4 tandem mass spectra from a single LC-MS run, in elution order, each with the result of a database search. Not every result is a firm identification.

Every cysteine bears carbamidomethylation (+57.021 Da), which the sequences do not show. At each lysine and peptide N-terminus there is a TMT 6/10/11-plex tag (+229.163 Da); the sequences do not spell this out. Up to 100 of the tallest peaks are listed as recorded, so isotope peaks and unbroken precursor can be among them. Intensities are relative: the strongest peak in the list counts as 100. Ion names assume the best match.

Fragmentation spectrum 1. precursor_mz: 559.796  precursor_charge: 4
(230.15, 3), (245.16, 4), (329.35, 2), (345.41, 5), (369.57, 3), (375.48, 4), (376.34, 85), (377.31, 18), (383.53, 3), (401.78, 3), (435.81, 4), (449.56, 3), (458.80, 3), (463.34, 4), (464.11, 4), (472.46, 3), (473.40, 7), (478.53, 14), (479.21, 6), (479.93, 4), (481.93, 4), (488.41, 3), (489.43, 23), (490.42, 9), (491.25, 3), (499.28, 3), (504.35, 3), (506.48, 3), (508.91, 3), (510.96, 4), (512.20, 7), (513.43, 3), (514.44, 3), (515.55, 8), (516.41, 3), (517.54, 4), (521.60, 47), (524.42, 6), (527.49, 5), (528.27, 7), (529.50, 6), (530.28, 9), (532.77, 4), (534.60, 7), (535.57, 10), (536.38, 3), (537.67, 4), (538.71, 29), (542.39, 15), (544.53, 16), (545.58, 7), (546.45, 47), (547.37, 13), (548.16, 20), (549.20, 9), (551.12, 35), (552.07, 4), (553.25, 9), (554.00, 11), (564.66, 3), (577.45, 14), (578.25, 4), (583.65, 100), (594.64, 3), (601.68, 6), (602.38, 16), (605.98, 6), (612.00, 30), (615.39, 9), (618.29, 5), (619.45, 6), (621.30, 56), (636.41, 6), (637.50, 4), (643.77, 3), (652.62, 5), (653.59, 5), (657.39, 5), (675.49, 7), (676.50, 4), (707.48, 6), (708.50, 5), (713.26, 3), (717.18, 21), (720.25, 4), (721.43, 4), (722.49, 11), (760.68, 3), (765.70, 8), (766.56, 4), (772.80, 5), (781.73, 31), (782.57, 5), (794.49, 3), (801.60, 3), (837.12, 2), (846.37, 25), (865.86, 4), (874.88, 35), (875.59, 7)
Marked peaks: y1 (376.34), y2 (489.43), y3 (546.45), y4 (675.49), y11++ (765.70), b4 (636.41), b5 (707.48), b6 (794.49), b8++ (544.53), b11++ (717.18), b11+++ (478.53), b12++ (781.73), b12+++ (521.60), b13++ (846.37), b14++ (874.88), b14+++ (583.65), b15+++ (621.30), b8-H2O++ or b3 (535.57), y1 isotope (377.31), y2 isotope (490.42), y3 isotope (547.37), y4 isotope (676.50)
Putative peptide: SFATASHRN(deam)TEEEGLK
Reliability: 0.95
Alternative assignments: none close
Monoisotopic mass: 2235.1537 Da
Stretches of unproven order: S1-T4, H7-R8, N9-E11

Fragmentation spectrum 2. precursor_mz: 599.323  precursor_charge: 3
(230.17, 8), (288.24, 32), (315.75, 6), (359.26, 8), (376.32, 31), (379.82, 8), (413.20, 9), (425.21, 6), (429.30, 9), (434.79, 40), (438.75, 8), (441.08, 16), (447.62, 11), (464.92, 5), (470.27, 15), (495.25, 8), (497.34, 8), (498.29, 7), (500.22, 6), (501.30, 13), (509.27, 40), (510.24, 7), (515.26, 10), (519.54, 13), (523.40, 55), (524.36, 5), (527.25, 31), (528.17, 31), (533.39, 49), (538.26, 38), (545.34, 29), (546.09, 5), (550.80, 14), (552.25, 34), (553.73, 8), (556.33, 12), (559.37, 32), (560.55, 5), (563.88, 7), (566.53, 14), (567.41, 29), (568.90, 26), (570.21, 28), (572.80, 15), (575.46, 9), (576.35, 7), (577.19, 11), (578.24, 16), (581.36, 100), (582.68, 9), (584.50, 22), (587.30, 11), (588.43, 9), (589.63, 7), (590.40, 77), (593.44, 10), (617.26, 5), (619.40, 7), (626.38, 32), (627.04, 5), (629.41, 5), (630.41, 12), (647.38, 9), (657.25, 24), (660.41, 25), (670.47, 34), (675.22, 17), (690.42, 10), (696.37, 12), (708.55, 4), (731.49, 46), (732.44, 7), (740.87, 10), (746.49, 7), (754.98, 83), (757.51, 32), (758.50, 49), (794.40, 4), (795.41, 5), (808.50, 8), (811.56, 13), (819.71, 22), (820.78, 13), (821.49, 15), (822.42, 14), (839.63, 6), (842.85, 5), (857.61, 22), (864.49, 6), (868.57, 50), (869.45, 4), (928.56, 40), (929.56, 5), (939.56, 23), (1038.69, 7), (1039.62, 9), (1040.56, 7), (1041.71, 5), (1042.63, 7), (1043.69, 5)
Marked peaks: y2 (288.24), y4 (545.34), y5 (660.41), y6 (731.49), y7 (868.57), y7++ (434.79), y8 (939.56), y8++ (470.27), y9 (1038.69), y11++ (619.40), y13++ (740.87), b3 (559.37), b4 (630.41), b5 (758.50), b6 (857.61), b7 (928.56), b7++ (464.92), b8++ (533.39), b9++ (568.90), b10++ (626.38), b11++ (690.42), b12++ (754.98), b13++ (811.56), y4-H2O (527.25), p-H2O+++ (593.44), b3 isotope (560.55), y6 isotope (732.44), y7 isotope (869.45), b7 isotope (929.56)
Putative peptide: SLEAQVAHADQQ(deam)LR
Reliability: 0.90
Alternative assignments: SLEAQVAHADQ(deam)QLR (0.05)
Too few site-determining ions to place the modification firmly.
Monoisotopic mass: 1794.9427 Da
Stretches of unproven order: L2-E3

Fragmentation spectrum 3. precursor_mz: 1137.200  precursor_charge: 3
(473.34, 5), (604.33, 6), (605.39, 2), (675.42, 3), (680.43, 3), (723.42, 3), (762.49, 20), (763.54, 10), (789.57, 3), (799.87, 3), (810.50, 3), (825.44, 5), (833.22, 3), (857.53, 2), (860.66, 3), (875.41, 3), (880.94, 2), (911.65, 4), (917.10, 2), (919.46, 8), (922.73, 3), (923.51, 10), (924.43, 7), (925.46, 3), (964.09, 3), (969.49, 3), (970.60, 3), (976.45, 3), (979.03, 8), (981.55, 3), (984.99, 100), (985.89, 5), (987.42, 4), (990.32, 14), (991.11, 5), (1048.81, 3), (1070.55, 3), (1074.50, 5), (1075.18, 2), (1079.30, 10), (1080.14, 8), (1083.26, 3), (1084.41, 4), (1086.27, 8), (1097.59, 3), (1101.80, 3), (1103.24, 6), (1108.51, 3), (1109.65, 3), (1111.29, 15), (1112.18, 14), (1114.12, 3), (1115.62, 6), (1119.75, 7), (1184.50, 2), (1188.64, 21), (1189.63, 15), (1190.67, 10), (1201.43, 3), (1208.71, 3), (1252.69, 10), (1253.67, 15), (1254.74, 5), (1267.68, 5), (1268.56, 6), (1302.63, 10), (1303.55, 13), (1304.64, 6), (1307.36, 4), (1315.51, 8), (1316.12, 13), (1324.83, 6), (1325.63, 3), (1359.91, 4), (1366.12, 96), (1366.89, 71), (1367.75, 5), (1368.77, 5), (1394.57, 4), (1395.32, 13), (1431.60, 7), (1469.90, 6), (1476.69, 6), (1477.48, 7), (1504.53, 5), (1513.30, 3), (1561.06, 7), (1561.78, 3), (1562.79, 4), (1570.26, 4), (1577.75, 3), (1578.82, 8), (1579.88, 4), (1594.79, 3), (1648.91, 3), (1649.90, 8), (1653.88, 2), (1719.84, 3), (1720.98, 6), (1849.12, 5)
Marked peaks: y4 (473.34), y5 (604.33), y6 (675.42), y7 (762.49), y8 (875.41), y9 (976.45), y11 (1188.64), y12 (1302.63), y14 (1561.78), y16++ (880.94), y20++ (1079.30), b4 (723.42), b5 (810.50), b6 (923.51), b9 (1252.69), b12 (1577.75), b13 (1648.91), b14 (1719.84), b16++ (990.32), b18++ (1111.29), b21++ (1267.68), y8-H2O (857.53), b22-H2O++ (1315.51), y5 isotope (605.39), y7 isotope (763.54), b6 isotope (924.43), y11 isotope (1189.63)
Putative peptide: SM(ox)MQSLSQNPDLAAQMQNPDTLSAMSNPR as its M+1 isotope
Reliability: 0.45
Alternative assignments: SMM(ox)QSLSQNPDLAAQMQNPDTLSAMSNPR as its M+1 isotope (0.40); something unlisted (0.15)
Too few site-determining ions to place the modification firmly.

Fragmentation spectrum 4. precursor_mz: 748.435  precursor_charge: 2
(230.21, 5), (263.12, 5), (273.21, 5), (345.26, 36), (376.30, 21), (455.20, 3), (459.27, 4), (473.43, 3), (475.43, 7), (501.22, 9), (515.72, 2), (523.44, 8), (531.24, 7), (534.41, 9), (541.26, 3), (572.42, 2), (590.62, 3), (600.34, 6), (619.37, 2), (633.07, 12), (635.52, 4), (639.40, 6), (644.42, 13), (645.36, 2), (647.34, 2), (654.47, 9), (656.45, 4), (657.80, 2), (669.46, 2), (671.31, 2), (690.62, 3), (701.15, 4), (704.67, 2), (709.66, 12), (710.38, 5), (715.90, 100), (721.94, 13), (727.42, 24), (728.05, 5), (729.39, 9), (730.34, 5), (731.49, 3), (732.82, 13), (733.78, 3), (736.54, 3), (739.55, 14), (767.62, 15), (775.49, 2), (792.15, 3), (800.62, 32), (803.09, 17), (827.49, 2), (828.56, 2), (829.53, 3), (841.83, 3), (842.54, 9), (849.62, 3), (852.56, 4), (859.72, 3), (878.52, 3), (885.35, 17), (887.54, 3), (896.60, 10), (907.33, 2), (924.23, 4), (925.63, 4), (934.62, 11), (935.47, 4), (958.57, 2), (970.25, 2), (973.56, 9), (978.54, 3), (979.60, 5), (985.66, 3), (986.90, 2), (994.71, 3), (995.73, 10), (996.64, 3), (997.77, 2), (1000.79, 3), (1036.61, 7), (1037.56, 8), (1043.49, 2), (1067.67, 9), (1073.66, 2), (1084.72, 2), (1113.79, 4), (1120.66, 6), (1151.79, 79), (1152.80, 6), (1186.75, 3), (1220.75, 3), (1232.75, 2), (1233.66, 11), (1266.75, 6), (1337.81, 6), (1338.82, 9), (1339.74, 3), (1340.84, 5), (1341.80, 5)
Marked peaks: y1 (376.30), y2 (523.44), y3 (654.47), y4 (767.62), y5 (896.60), y6 (995.73), y8 (1151.79), b1 (345.26), b3 (501.22), b4 (600.34), b5 (729.39), b6 (842.54), b7 (973.56), b8 (1120.66), y5-H2O (878.52), a3 (473.43), p-H2O++ (739.55), b5 isotope (730.34), y6 isotope (996.64), y8 isotope (1152.80)
Putative peptide: N(deam)GVVELMFK
Reliability: 0.99
Alternative assignments: none close
Monoisotopic mass: 1494.8522 Da
Stretches of unproven order: G2-V3

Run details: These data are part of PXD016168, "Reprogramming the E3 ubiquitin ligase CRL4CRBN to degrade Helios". Biological source: Homo sapiens. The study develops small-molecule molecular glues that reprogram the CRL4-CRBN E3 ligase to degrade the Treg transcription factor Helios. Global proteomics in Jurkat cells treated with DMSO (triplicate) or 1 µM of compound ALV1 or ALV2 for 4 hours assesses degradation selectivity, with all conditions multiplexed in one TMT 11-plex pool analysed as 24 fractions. Proteins were cut into peptides with trypsin. Instrument used: Orbitrap Fusion Lumos. Fragmentation used: CID. Fragment masses are of low resolution, good to about 0.5 m/z.